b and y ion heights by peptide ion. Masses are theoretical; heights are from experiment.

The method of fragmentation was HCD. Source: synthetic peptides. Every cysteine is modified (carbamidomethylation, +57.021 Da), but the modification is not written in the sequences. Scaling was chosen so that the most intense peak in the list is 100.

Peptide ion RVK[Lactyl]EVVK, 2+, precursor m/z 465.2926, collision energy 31
147.11/100.0 [y1], 246.18/31.8 [y2], 256.18/3.6 [b2],
293.17/13.3 [b4++], 342.71/6.6 [b5++], 345.25/9.6 [y3],
387.24/0.8 [y6++], 392.24/0.5 [b6++], 456.29/7.5 [b3],
474.29/2.6 [y4], 585.34/57.5 [b4], 674.41/2.6 [y5],
684.40/90.5 [b5], 773.48/0.9 [y6], 783.47/72.0 [b6]

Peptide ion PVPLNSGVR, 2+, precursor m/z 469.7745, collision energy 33
175.12/10.9 [y1], 197.13/16.3 [b2], 331.21/1.3 [y3],
371.71/23.0 [y7++], 418.24/4.5 [y4], 532.28/32.7 [y5],
645.37/18.6 [y6], 742.42/100.0 [y7], 841.49/2.1 [y8]

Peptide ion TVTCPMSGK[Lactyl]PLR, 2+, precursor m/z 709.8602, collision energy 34
175.12/10.1 [y1], 201.12/19.5 [b2], 288.20/1.5 [y2],
302.17/7.2 [b3], 385.26/9.5 [y3], 479.26/11.9 [y8++],
585.37/1.9 [y4], 642.39/8.0 [y5], 729.43/19.1 [y6],
777.33/0.6 [b7], 860.47/9.3 [y7], 957.52/100.0 [y8]

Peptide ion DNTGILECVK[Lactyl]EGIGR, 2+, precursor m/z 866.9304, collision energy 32
175.12/89.9 [y1], 230.08/29.0 [b2], 232.14/32.7 [y2],
331.12/31.1 [b3], 345.22/6.3 [y3], 388.15/54.5 [b4],
402.25/50.5 [y4], 501.23/16.7 [b5], 531.29/100.0 [y5],
614.31/20.1 [b6], 616.82/18.7 [y10++], 731.40/35.3 [y6],
830.47/9.7 [y7], 990.50/3.1 [y8], 1002.46/8.9 [b9],
1388.64/5.2 [b12], 1402.74/10.5 [y12]

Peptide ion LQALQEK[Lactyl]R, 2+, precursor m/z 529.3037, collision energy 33
175.12/57.3 [y1], 242.15/49.7 [b2], 313.19/19.5 [b3],
373.21/5.2 [y5++], 375.24/11.0 [y2], 504.28/6.1 [y3],
632.34/41.4 [y4], 745.42/100.0 [y5], 816.46/93.2 [y6],
944.52/9.8 [y7]

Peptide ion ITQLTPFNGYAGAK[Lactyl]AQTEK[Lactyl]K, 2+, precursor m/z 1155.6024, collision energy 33
215.14/40.1 [b2], 343.20/100.0 [b3], 577.32/47.6 [y4],
776.41/67.6 [y6], 1104.59/92.3 [y9], 1175.63/44.9 [y10],
1753.88/62.5 [y15]

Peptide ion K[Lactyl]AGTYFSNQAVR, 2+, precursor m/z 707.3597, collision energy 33
175.12/23.0 [y1], 272.16/25.5 [b2], 274.19/3.4 [y2],
329.18/22.1 [b3], 345.22/5.5 [y3], 430.23/5.1 [b4],
473.28/3.7 [y4], 587.33/8.2 [y5], 593.29/1.9 [b5],
674.36/32.0 [y6], 821.43/42.8 [y7], 984.49/50.0 [y8],
1085.54/18.7 [y9], 1142.56/100.0 [y10], 1213.60/38.7 [y11]

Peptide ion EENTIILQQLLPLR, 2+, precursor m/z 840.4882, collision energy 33
175.12/16.5 [y1], 259.09/6.6 [b2], 288.20/2.0 [y2],
373.14/5.3 [b3], 385.26/58.6 [y3], 474.18/12.4 [b4],
498.34/21.8 [y4], 587.27/5.8 [b5], 611.42/9.9 [y5],
700.35/3.6 [b6], 739.48/15.2 [y6], 813.44/2.3 [b7],
867.54/31.9 [y7], 941.49/1.3 [b8], 980.63/57.4 [y8],
1069.55/2.2 [b9], 1093.71/100.0 [y9], 1182.64/0.9 [b10],
1206.79/21.0 [y10], 1307.84/8.7 [y11], 1421.88/4.8 [y12]

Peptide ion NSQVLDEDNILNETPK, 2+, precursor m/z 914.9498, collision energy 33
147.11/14.7 [y1], 202.08/18.4 [b2], 244.17/47.6 [y2],
330.14/100.0 [b3], 345.21/27.4 [y3], 429.21/38.2 [b4],
588.30/33.5 [y5], 701.38/35.2 [y6], 928.51/22.2 [y8],
1043.54/24.7 [y9], 1172.58/26.3 [y10], 1287.61/66.7 [y11],
1400.69/70.1 [y12], 1499.76/23.5 [y13]

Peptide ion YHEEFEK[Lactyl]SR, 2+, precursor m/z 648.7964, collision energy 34
175.12/49.2 [y1], 262.15/18.9 [y2], 301.13/58.6 [b2],
430.17/13.0 [b3], 462.27/6.2 [y3], 567.26/33.1 [y8++],
738.38/22.5 [y5], 867.42/36.9 [y6], 996.46/100.0 [y7],
1133.52/4.1 [y8]

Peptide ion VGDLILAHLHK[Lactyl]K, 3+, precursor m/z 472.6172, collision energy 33
147.11/66.1 [y1], 157.10/52.3 [b2], 272.12/49.6 [b3],
347.23/48.6 [y2], 367.72/23.9 [y5++], 385.21/15.5 [b4],
403.24/13.8 [y6++], 459.78/30.5 [y7++], 484.29/66.2 [y3],
516.32/37.5 [y8++], 572.86/23.7 [y9++], 597.37/30.6 [y4],
630.38/12.5 [y10++], 658.89/40.4 [y11++], 734.43/49.4 [y5],
805.47/85.8 [y6], 918.55/100.0 [y7], 1031.64/27.3 [y8]

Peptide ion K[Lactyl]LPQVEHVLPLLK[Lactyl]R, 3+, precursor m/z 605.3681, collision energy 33
175.12/9.8 [y1], 314.21/14.3 [b2], 349.73/8.9 [y5++],
375.24/2.6 [y2], 406.27/2.0 [y6++], 411.26/0.7 [b3],
452.75/4.7 [b7++], 488.32/5.5 [y3], 502.28/1.6 [b8++],
524.34/7.3 [y8++], 539.32/0.9 [b4], 588.86/1.6 [y9++],
601.40/3.0 [y4], 638.39/6.9 [b5], 638.39/6.9 [y10++],
698.46/77.1 [y5], 702.42/6.3 [y11++], 750.95/100.0 [y12++],
767.43/1.9 [b6], 807.49/4.2 [y13++], 811.54/46.7 [y6],
904.49/2.2 [b7], 910.61/28.7 [y7], 1003.56/2.3 [b8],
1047.67/28.3 [y8], 1116.64/0.9 [b9], 1176.71/20.5 [y9],
1275.78/13.8 [y10], 1403.84/1.4 [y11]

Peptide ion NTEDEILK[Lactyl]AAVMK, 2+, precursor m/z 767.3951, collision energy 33
147.11/52.4 [y1], 216.10/77.0 [b2], 278.15/74.1 [y2],
345.14/17.5 [b3], 377.22/36.9 [y3], 448.26/55.3 [y4],
460.17/20.2 [b4], 519.30/78.7 [y5], 589.21/23.5 [b5],
702.29/6.5 [b6], 719.41/79.5 [y6], 832.50/100.0 [y7],
945.58/51.9 [y8], 1074.62/25.1 [y9], 1189.65/56.7 [y10],
1318.69/39.8 [y11]